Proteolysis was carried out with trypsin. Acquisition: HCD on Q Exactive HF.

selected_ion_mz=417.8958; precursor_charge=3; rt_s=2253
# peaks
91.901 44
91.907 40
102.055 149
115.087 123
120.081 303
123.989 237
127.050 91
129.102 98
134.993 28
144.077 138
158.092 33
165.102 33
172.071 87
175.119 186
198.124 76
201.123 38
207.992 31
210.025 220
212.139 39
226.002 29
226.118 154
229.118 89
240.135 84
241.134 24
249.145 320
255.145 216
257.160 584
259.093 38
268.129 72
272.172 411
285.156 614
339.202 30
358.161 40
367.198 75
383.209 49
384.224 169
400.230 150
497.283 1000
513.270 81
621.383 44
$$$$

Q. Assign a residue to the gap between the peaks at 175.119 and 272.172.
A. Here the gap is 97.053, a match for proline (P) with its residue mass of 97.053.

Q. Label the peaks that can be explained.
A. y1 175.119; y2 272.172; y3 400.230; y4 497.283; y4²⁺ 249.145; b1 172.071; b2 285.156; b3 384.224; b4 513.270; y1-NH3 158.092; y2-NH3 255.145; b2-NH3 268.129; b3-NH3 367.198; a1 144.077; a2 257.160; PQ-CO internal 198.124; VE-CO internal 201.123; PQ internal 226.118; VE internal 229.118; EE internal 259.093; LPQ internal 339.202; VEE internal 358.161; E immonium 102.055

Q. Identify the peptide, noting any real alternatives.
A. (cam)-NLVEELPQPR
Match confidence: 85%
Not ruled out: other (prob. 15%)

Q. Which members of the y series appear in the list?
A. y1, y2, y3 and y4.

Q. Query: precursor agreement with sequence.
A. Calculation gives m/z 417.8946, hence an error of +2.9 ppm.